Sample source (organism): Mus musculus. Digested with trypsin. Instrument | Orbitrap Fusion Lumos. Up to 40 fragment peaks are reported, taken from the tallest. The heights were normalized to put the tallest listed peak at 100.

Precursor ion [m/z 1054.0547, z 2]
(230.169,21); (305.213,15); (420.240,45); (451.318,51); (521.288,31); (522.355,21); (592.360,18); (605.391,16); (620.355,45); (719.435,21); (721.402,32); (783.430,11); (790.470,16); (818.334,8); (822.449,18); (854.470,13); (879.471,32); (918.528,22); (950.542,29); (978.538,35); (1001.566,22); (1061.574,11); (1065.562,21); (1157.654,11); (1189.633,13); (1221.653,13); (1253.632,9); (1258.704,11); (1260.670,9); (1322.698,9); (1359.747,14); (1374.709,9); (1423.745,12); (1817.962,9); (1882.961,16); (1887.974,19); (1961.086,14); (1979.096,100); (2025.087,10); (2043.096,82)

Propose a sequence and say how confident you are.
[+304.2071]-DTVTTGVM[+15.9949]GAANM[+15.9949]AK[+304.2071]
Est. probability: 99%

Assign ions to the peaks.
* 451.318 = y1
* 522.355 = y2
* 783.430 = y4
* 854.470 = y5
* 420.240 = b1
* 521.288 = b2
* 620.355 = b3
* 721.402 = b4
* 822.449 = b5
* 879.471 = b6
* 978.538 = b7
* 1253.632 = b10
* 605.391 = y3-CH4SO
* 719.435 = y4-CH4SO
* 790.470 = y5-CH4SO
* 918.528 = y7-CH4SO
* 1065.562 = y8-CH4SO
* 1221.653 = y10-CH4SO
* 1322.698 = y11-CH4SO
* 1423.745 = y12-CH4SO
* 1061.574 = b8-CH4SO
* 1189.633 = b10-CH4SO
* 1260.670 = b11-CH4SO
* 1374.709 = b12-CH4SO
* 592.360 = a3
* 950.542 = a7
* 305.213 = intact tag

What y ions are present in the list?
y1, y2, y4 and y5.

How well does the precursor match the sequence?
The deviation from the calculated m/z of 1054.0546 is +0.1 ppm.

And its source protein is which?
Perilipin-4 (Plin4, O88492), residues 165 to 179.

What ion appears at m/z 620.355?
You are looking at b3 at m/z 620.355, which corresponds to the first 3 residues (DTV), charge 1+.